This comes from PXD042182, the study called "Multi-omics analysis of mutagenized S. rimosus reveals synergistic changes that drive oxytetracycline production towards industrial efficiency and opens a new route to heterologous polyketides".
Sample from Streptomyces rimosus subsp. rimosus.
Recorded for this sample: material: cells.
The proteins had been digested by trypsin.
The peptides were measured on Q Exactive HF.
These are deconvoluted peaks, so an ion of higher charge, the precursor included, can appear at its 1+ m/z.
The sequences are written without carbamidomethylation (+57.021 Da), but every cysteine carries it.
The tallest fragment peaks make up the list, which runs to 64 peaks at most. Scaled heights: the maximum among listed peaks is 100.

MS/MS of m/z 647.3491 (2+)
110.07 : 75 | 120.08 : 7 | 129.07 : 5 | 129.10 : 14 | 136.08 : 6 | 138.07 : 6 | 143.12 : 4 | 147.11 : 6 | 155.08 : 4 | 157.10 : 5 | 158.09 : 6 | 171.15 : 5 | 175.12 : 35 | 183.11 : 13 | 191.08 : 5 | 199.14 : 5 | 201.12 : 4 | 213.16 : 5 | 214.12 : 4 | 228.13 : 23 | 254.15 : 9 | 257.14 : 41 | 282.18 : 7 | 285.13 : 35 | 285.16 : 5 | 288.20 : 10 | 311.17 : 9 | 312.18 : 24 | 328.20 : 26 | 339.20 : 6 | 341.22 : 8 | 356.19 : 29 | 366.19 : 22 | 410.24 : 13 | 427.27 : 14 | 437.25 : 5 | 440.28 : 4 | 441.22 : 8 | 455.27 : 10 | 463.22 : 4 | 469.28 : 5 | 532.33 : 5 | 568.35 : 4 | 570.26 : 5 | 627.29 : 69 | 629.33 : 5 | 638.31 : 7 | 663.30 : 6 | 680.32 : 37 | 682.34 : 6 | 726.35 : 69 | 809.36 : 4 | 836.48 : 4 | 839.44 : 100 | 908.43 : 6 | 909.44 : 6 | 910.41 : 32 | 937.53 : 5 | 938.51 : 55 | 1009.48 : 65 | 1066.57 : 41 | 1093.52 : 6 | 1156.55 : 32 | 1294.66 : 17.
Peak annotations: immonium H 110.07, b2 129.07, int. GV-CO 129.10, int. GV 157.10, y1-NH3 158.09, y1 175.12, int. VL 213.16, int. GVG 214.12, b3 228.13, b4 285.16, y2 312.18, a5 328.20, int. GAVL 341.22, b5 356.19, a6 427.27, b6-H2O 437.25, y3 441.22, b6 455.27, b7 568.35, y4 570.26, y5 627.29, y6 726.35, y7 839.44, y8 938.51, y10 1066.57
Matches:
#1 AGVGAVLVGEEHR (prob. 0.99)
Chemical formula: C55H92N18O18
Error: -0.0 ppm
Explained intensity: 57%
Bonds covered: 11 of 12
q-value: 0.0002
Source protein: Linear gramicidin synthase subunit D (lgrD5, A0ABY3YZT7)
Species: Streptomyces rimosus
Observed mass: 1292.684 Da